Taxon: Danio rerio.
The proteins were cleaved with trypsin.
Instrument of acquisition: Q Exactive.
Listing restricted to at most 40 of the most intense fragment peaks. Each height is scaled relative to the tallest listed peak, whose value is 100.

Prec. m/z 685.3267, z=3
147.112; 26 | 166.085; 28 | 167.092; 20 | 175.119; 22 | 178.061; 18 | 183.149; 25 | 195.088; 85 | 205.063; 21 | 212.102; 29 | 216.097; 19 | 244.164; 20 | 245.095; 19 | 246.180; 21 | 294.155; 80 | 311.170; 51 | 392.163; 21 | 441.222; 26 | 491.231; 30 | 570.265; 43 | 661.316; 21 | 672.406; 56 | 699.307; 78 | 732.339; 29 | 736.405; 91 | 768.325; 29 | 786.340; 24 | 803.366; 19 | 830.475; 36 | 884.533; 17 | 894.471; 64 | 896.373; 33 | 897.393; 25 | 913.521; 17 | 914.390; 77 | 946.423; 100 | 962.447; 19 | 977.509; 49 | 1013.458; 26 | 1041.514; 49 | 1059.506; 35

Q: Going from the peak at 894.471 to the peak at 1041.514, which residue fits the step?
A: They sit 147.043 apart, and that matches methionine (M) with oxidation (residue mass 147.035).

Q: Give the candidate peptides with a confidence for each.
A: GHVFEESQVM[+15.9949]GTPM[+15.9949]FVVK 0.99

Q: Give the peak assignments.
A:
147.112,y1
167.092,a2
195.088,b2
205.063,internal M[+15.9949]G
216.097,internal SQ
245.095,internal PM[+15.9949]
246.180,y2
294.155,b3
392.163,internal PM[+15.9949]F
441.222,b4
491.231,internal PM[+15.9949]FV
570.265,b5
672.406,y6-CH4SO
699.307,b6
736.405,y6
768.325,b7-H2O
786.340,b7
830.475,y8-CH4SO
894.471,y8
896.373,b8-H2O
914.390,b8
977.509,y9-CH4SO
1013.458,b9
1041.514,y9